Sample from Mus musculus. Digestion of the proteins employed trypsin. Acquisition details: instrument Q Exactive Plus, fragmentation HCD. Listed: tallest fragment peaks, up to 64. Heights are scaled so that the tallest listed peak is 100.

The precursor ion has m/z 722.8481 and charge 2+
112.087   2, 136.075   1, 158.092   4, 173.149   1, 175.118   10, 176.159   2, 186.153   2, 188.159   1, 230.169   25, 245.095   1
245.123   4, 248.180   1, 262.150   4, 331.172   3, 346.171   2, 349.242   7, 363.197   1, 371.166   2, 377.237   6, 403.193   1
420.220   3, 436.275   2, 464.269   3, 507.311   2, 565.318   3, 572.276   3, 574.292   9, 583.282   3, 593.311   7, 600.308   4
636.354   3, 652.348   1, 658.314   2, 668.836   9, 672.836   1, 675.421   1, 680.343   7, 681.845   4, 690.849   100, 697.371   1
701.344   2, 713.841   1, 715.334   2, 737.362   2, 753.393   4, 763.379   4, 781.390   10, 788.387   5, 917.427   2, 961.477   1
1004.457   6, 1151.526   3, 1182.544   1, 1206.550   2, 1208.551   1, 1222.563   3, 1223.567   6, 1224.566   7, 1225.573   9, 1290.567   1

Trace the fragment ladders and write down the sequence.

Precursor: m/z 722.8481; charge: 2+; neutral mass: 1443.682 Da.

y series, read from the C-terminus, beginning at water plus a proton (19.018):
y1 175.118: +156.100 = R
y2 262.150: +87.032 = S
y3 363.197: +101.047 = T
y4 420.220: +57.023 = G
Difference between MH+ and the last y ion: 1024.47 = a stretch that the mass alone does not identify

Take a proton (1.007) as the start and read the b series from the N-terminus:
b1 377.237: +376.230 = F with the terminal +229.16
b2 464.269: +87.032 = S
b3 593.311: +129.042 = E
b4 680.343: +87.032 = S
b5 781.390: +101.047 = T

The complement of y 420.220 lies 244.09 from b 781.390: a gap that could be D + E, or M(+15.99) + P

What the steps support is [TMT6plex]-FSEST[gap 244.09]GTSR; they leave the rest open.

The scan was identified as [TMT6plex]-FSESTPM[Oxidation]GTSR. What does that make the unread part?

244.09: PM[Oxidation], 244.088 by calculation
Whole peptide: calculated 1443.687 Da, measured 1443.682.

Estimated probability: 99%
Ions assigned: 690.849 -> prec-CH4SO(2+), 230.169 -> whole tag, 781.390 -> b5, 175.118 -> y1, 593.311 -> b3, 680.343 -> b4, 349.242 -> a1, 377.237 -> b1, 1004.457 -> y10-CH4SO, 788.387 -> y8-CH4SO, 753.393 -> a5, 600.308 -> y6-CH4SO, 158.092 -> y1-NH3, 763.379 -> b5-H2O, 245.123 -> y2-NH3, 262.150 -> y2, 565.318 -> a3, 464.269 -> b2, 420.220 -> y4, 917.427 -> y9-CH4SO, 112.087 -> imm. R-NH3, 436.275 -> a2, 346.171 -> y3-NH3, 652.348 -> a4, 713.841 -> prec-H2O(2+), 363.197 -> y3, 403.193 -> y4-NH3, 961.477 -> b7-CH4SO